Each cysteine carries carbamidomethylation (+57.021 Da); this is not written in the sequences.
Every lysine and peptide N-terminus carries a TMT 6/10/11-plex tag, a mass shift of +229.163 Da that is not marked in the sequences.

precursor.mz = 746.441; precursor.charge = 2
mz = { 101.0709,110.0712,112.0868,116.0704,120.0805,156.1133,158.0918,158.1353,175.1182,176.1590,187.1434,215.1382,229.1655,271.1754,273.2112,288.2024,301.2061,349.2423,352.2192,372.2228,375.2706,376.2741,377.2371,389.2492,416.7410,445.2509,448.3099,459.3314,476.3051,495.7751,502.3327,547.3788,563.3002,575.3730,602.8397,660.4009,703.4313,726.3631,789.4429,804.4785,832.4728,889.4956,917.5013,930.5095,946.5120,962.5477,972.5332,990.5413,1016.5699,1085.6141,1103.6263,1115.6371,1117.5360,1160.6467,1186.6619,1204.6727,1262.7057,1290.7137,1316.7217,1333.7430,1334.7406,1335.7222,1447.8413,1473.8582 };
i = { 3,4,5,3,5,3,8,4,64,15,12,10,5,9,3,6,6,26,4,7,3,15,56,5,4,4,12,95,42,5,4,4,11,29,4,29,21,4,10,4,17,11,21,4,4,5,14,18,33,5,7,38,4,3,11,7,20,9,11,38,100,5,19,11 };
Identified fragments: y1 +R 175.1182 | y2 +I 288.2024 | y3 +T 389.2492 | y4 +L 502.3327 | y6 +GT 660.4009 | y7 +E 789.4429 | y8 +Q 917.5013 | y9 +V 1016.5699 | y10 +V 1115.6371 | b1 +F 377.2371 | b2 +V 476.3051 | b3 +V 575.3730 | b4 +Q 703.4313 | b5 +E 832.4728 | b6 +G 889.4956 | b7 +T 990.5413 | b8 +L 1103.6263 | b9 +T 1204.6727 | y1-NH3 158.0918 | y2-NH3 271.1754 | y3-NH3 372.2228 | b7-H2O 972.5332 | b8-H2O 1085.6141 | b9-H2O 1186.6619 | a1 349.2423 | a2 448.3099 | a3 547.3788 | a5 804.4785 | a7 962.5477 | int(TL-CO) 187.1434 | int(TL) 215.1382 | Q immonium 101.0709 | R-NH3 immonium 112.0868 | F immonium 120.0805
Putative peptide: FVVQEGTLTIR, 0.99
Mods: only the fixed ones
Elemental formula: C65[13C]4H115N16[15N]O19
Monoisotopic mass: 1490.8660 Da
Backbone bonds with an ion: 10 of 10
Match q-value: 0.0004
Observed mass: 1490.867 Da
Residues the ladder does not order: none

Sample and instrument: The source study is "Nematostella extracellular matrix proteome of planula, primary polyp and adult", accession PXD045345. In terms of species, the sample is from Nematostella vectensis. The digestion used trypsin. Instrument | Q Exactive.